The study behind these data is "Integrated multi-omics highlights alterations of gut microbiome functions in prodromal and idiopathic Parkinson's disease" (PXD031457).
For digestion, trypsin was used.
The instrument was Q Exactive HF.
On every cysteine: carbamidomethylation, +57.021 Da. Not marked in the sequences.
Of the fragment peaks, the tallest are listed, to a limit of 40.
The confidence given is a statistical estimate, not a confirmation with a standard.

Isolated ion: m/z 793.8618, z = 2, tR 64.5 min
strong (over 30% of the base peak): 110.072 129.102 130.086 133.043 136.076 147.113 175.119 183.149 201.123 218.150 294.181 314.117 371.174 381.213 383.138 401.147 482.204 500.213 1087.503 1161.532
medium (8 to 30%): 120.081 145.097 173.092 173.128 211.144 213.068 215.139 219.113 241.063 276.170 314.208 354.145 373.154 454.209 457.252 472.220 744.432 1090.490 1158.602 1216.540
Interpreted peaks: 147.113 = y1 +K, 218.150 = y2 +A, 381.213 = y3 +Y, 1087.503 = y9, 1216.540 = y10 +E, 371.174 = b3 +CPL, 500.213 = b4 +E, 129.102 = y1-H2O, 130.086 = y1-NH3, 201.123 = y2-NH3, 482.204 = b4-H2O, 133.043 = a1, 472.220 = a4, 136.076 = Y immonium
Peptide matches:
1) CPLESDYNNLYAK | 90%
Modifications: only the fixed ones
Elemental formula: C69H103N17O24S
Calculated mass: 1585.7083 Da
Precursor mass error: +0.5 ppm
Bond coverage: 5 of 12
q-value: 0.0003
Neutral mass: 1585.709 Da
Order not shown by the fragments: C1-L3, S5-L10